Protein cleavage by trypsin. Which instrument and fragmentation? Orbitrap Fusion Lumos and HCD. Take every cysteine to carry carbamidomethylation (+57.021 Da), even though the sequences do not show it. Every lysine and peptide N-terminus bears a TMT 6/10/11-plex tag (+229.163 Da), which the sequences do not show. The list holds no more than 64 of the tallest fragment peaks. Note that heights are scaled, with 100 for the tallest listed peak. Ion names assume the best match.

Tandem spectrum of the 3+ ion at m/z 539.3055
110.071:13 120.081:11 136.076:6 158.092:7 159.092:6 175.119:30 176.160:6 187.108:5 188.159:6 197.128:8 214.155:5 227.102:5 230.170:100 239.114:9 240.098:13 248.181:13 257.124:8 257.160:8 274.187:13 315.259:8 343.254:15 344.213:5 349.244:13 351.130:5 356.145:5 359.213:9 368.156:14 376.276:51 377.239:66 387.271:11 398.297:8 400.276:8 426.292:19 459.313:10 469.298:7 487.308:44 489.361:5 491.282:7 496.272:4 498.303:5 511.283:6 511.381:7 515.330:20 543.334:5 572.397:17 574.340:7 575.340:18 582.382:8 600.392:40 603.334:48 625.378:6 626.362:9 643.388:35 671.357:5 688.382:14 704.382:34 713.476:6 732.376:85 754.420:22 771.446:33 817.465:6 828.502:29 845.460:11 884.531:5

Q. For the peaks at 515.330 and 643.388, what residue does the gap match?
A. The gap is 128.058, which matches glutamine (Q), residue mass 128.059.

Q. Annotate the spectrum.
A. 120.081 = imm F, 158.092 = y1-NH3, 175.119 = y1, 227.102 = int(PE), 230.170 = whole tag, 257.124 = int(QQ), 257.160 = y2-NH3, 274.187 = y2, 349.244 = a1, 356.145 = int(PEE), 377.239 = b1, 387.271 = y3, 498.303 = y4-NH3, 515.330 = y4, 575.340 = a3, 603.334 = b3, 626.362 = y5-NH3, 643.388 = y5, 704.382 = a4, 732.376 = b4, 754.420 = y6-NH3, 771.446 = y6, 817.465 = a5, 845.460 = b5, 884.531 = y7

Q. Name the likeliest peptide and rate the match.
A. FPEEIQQQIVR - high

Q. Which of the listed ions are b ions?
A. b1, b3, b4 and b5.

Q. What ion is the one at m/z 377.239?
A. The ion b1 gives the peak at m/z 377.239; it corresponds to the first residue (F), charge 1+.

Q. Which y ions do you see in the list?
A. y1, y2, y3, y4, y5, y6 and y7.

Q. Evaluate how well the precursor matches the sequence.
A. The m/z calculates to 539.3050, so the error is +0.9 ppm.